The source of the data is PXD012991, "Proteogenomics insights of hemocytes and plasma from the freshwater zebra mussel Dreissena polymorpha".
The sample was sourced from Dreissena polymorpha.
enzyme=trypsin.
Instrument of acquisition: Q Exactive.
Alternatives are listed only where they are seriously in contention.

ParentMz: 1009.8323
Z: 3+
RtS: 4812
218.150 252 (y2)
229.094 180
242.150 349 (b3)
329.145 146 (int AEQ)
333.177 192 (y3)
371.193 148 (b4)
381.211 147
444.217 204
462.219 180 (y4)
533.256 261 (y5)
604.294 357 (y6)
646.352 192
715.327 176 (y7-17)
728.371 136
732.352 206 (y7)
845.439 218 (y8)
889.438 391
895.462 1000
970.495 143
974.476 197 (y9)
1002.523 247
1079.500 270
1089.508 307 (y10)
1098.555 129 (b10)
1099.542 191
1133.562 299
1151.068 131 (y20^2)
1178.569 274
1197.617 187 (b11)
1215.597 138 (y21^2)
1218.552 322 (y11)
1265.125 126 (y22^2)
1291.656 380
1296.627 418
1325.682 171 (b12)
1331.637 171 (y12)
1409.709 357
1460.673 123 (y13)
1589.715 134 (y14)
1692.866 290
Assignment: GLAEQVESQRVQIEELEDELQAAEDAK (prob. 0.99)
Modifications: none; Explained intensity: 47%; Source protein: Myosin motor domain-containing protein (DPMN_026642, A0A9D4RDQ0); Position in protein: 1429-1455
Probably co-isolated: LALETTVLVETYELPDGR (2+, m/z 1010.04): y4 = 444.217, y9 = 1079.500, y10 = 1178.569, y11 = 1291.656